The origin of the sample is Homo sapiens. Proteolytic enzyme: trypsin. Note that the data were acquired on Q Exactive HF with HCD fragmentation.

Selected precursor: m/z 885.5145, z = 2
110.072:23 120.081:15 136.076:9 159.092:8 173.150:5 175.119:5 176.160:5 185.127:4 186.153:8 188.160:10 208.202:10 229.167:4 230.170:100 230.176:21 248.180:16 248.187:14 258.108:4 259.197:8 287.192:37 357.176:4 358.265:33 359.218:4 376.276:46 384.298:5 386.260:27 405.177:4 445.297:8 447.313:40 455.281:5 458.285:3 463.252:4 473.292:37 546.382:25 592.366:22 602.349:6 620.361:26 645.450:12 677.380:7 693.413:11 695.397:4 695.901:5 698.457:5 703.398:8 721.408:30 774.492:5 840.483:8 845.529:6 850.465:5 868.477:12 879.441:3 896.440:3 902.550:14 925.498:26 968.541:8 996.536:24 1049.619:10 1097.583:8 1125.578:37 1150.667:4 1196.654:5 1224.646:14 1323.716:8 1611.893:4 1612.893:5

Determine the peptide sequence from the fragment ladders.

The precursor sits at m/z 885.5145 with charge 2+, so the neutral mass is 1769.014 Da.

y-ion ladder, read starting at the C-terminus, from H2O plus a proton (19.018):
y1 376.276: +357.258 = K(+229.16)
y2 447.313: +71.037 = A
y3 546.382: +99.069 = V
y4 645.450: +99.068 = V
y5 774.492: +129.042 = E
y6 845.529: +71.037 = A
y7 902.550: +57.021 = G
y8 1049.619: +147.069 = F
y9 1150.667: +101.048 = T
MH+ exceeds the last y ion by 619.35, corresponding to a gap that this step does not resolve

b ladder from the N-terminus, baseline proton = 1.007:
b1 287.192: +286.185 = G with the terminal +229.16
b2 386.260: +99.068 = V
b3 473.292: +87.032 = S
b4 620.361: +147.069 = F
b5 721.408: +101.047 = T
b6 868.477: +147.069 = F
b7 925.498: +57.021 = G
b8 996.536: +71.038 = A
b9 1125.578: +129.042 = E
b10 1224.646: +99.068 = V
b11 1323.716: +99.070 = V
Delta (MH+ - H2O - last b): 428.30 = a gap (could be A + K(+229.16), in either order)

Record: peptide (+229.16)-GVSFTFGAEVVAK(+229.16), matched; mass 1769.013 Da, calculated.

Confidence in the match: 0.99
Explained peaks:
intact tag: 230.17
y1: 376.28
y2: 447.31
b9: 1125.58
b1: 287.19
b3: 473.29
a2: 358.27
b5: 721.41
b2: 386.26
b7: 925.50
b4: 620.36
y3: 546.38
b8: 996.54
a4: 592.37
F immonium: 120.08
b10: 1224.65
y7: 902.55
y4: 645.45
b6: 868.48
a5: 693.41
y8: 1049.62
a1: 259.20
b11: 1323.72
a3: 445.30
a6: 840.48
a8: 968.54
a9: 1097.58
b5-H2O: 703.40
b4-H2O: 602.35
y6: 845.53
b3-H2O: 455.28
y5: 774.49
a10: 1196.65
b6-H2O: 850.47
y9: 1150.67
int GAE: 258.11
int GAEV: 357.18
int FGAE: 405.18